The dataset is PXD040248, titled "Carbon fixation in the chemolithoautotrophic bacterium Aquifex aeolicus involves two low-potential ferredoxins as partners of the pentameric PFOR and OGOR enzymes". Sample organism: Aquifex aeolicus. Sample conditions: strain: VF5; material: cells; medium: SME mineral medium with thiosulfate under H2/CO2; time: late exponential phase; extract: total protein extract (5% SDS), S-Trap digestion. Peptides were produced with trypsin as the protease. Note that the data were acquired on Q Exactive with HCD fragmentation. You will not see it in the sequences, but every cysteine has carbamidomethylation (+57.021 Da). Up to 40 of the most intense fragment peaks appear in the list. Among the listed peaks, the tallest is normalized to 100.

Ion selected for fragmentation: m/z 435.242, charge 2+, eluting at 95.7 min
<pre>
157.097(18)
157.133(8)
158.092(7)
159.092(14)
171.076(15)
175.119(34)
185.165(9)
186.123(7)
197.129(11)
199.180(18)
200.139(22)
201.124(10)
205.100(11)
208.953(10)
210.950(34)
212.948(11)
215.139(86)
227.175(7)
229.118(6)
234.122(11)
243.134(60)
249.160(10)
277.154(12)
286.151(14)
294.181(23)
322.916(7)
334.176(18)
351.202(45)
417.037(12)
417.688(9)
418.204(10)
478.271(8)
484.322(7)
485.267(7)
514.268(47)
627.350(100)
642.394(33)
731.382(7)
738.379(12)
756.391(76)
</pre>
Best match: LELYGFK
Confidence: almost certain, 99%
Mods: none | Theoretical neutral mass: 868.4695 Da | Explained intensity: 55% | Protein match: Probable inorganic carbon transporter subunit DabA (dabA, O67026) | Precursor neutral mass: 868.469 Da
Explained peaks:
  294.18 y2
  351.20 y3
  514.27 y4
  627.35 y5
  756.39 y6
  243.13 b2
  277.15 y2-NH3
  334.18 y3-NH3
  738.38 y6-H2O
  215.14 a2